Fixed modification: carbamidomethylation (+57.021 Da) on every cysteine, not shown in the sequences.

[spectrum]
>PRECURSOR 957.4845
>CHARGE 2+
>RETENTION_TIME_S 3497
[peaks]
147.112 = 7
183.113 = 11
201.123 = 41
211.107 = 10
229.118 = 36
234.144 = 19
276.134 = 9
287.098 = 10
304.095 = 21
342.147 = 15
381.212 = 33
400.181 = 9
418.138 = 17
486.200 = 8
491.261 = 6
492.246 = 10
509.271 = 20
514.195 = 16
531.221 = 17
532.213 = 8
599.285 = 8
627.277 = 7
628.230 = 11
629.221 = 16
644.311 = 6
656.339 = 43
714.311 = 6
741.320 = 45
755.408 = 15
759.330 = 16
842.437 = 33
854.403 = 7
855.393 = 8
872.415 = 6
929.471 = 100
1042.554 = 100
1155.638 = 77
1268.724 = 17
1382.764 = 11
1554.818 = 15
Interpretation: EVMGDNLLLSSVFQFSK
Chance of being right: 99%
Elemental formula: C86H136N20O27S | Intensity explained: 91% | Precursor neutral mass: 1912.954 Da | Order taken from the database: E1-V2, G4-D5
Peaks accounted for:
147.112: y1
201.123: a2
211.107: b2-H2O
229.118: b2
234.144: y2
276.134: int. FQ
287.098: int. GDN
304.095: int. MGD
342.147: b3-H2O
381.212: y3
400.181: int. GDNL
418.138: int. MGDN
491.261: y4-H2O
492.246: y4-NH3
509.271: y4
514.195: b5-H2O
629.221: b6-NH3
656.339: y5
741.320: b7-H2O
755.408: y6
759.330: b7
842.437: y7
854.403: b8-H2O
855.393: b8-NH3
872.415: b8
929.471: y8
1042.554: y9
1155.638: y10
1268.724: y11
1382.764: y12
1554.818: y14

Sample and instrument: The sample analysed here came from Homo sapiens. Fragmentation method: HCD.